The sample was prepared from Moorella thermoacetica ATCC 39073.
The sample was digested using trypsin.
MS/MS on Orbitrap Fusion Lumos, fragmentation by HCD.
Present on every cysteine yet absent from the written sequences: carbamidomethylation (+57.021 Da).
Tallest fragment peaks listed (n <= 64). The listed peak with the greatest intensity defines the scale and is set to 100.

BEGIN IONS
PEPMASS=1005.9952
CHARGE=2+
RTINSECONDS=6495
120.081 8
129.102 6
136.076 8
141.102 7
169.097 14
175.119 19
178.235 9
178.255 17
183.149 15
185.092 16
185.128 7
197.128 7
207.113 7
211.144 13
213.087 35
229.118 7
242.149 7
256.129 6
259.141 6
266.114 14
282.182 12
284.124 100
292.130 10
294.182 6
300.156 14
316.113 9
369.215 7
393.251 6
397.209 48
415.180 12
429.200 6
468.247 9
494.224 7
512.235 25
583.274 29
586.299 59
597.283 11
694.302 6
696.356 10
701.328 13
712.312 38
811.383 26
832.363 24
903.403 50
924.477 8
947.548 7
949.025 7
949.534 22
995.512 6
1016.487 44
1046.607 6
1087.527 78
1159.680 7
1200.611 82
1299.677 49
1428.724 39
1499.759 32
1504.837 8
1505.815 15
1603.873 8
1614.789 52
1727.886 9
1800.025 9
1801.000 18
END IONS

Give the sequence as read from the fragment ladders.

A neutral mass of 2009.976 Da follows from the precursor at m/z 1005.9952 with charge 2+.

y ions, from the C-terminus, starting at water plus a proton (19.018):
y1 175.119: +156.101 = R
y(n) 586.299: +411.180 = residues not identified by this step
y(n) 701.328: +115.029 = D
y(n) 832.363: +131.035 = M
y(n) 903.403: +71.040 = A
y(n) 1016.487: +113.084 = L/I
y(n) 1087.527: +71.040 = A
y(n) 1200.611: +113.084 = L/I
y(n) 1299.677: +99.066 = V
y(n) 1428.724: +129.047 = E
y(n) 1499.759: +71.035 = A
y(n) 1614.789: +115.030 = D
y(n) 1727.886: +113.097 = L/I
MH+ - last y ion: 283.10 = residues not identified by this step

b series, reading in from the N-terminus, initial value a proton (1.007):
b2 213.087: +212.080 = a gap that fits D + P (order open)
b3 284.124: +71.037 = A
b4 397.209: +113.085 = L/I
b5 512.235: +115.026 = D
b6 583.274: +71.039 = A
b7 712.312: +129.038 = E
b8 811.383: +99.071 = V
b9 924.477: +113.094 = L/I
b10 995.512: +71.035 = A

Together the steps give [212.080 Da]ALDAEVLALAMD[411.180 Da]R, with each open stretch written as its mass. Each L may be isoleucine.

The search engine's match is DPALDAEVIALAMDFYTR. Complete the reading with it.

212.080 Da is DP, whose residues add up to 212.080.
411.180 Da is FYT, whose residues add up to 411.179.
Peptide mass: 2009.977 Da (calculated).

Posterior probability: 99%
Annotated peaks: {"y1": 175.119, "y4": 586.299, "y5": 701.328, "y6": 832.363, "y7": 903.403, "y8": 1016.487, "y9": 1087.527, "y10": 1200.611, "y11": 1299.677, "y12": 1428.724, "y13": 1499.759, "y14": 1614.789, "y15": 1727.886, "b2": 213.087, "b3": 284.124, "b4": 397.209, "b5": 512.235, "b6": 583.274, "b7": 712.312, "b8": 811.383, "b9": 924.477, "b10": 995.512, "y2-NH3": 259.141, "b3-H2O": 266.114, "b5-H2O": 494.224, "b7-H2O": 694.302, "a2": 185.092, "a3": 256.129, "a4": 369.215, "PA-CO internal": 141.102, "PA internal": 169.097, "AL internal": 185.128, "LD internal": 229.118, "PAL internal": 282.182, "ALD internal": 300.156, "DAE internal": 316.113, "DAEV internal": 415.180, "LDAE internal": 429.200, "PALDA internal": 468.247, "imm(F)": 120.081, "imm(Y)": 136.076}